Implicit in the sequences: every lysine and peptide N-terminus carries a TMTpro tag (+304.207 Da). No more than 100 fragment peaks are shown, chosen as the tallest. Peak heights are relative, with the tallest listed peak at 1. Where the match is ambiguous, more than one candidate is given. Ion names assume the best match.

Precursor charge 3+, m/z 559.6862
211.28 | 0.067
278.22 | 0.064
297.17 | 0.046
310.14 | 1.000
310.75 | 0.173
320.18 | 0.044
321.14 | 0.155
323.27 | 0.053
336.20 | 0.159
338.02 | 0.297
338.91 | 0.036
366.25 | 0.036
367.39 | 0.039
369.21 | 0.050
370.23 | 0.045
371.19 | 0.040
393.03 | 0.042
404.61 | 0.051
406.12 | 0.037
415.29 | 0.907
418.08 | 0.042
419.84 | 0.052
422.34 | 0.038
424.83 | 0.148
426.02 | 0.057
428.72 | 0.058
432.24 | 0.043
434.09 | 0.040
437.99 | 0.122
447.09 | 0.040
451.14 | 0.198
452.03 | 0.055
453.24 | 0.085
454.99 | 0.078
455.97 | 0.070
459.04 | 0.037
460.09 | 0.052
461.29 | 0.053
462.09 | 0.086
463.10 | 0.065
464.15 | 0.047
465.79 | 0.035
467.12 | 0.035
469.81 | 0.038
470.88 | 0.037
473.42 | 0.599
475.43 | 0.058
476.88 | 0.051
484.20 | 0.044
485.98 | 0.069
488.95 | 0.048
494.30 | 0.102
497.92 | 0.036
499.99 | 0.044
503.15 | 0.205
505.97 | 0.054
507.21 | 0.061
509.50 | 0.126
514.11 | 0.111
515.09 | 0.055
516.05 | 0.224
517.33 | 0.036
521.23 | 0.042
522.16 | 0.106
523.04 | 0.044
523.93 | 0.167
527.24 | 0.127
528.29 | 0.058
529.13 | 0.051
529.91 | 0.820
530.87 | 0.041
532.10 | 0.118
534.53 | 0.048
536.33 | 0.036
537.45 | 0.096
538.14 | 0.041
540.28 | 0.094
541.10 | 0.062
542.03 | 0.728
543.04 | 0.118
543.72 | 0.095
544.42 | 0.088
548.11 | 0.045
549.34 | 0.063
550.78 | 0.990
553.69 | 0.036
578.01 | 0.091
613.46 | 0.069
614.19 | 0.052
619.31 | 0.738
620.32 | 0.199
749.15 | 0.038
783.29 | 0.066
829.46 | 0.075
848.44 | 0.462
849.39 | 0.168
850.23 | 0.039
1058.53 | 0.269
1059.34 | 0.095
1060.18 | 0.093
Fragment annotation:
310.14,y3²⁺
415.29,y5²⁺
529.91,b7²⁺
619.31,y3
473.42,b6²⁺
848.44,b5
1058.53,b7
451.14,y1
849.39,b5+i
424.83,b5²⁺
522.16,y2
1059.34,b7+i
829.46,y5
452.03,y1+i
523.04,y2+i
Top candidate: LTTEVPIPAK
Estimated probability: 0.99
Close rivals: n/a
Molecular formula: C65[13C]14H135N13[15N]4O21
Mass error: -0.1 ppm
Intensity explained: 42%
Backbone bonds with an ion: 5 of 9
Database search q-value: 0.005
Protein's organism: Homo sapiens

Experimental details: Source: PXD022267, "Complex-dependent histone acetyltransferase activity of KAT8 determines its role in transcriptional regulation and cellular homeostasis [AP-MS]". The sample under study is from Homo sapiens. Conditions of this sample: strain: THP-1; material: cells, anti-FLAG immunoprecipitate; treatment: anti-FLAG pull-down; mixed bait: parental, FLAG-KANSL2, FLAG-KANSL3, FLAG-KAT8. enzyme=trypsin. Setup: Orbitrap Fusion Lumos, CID. Fragment masses are of low resolution, good to about 0.5 m/z.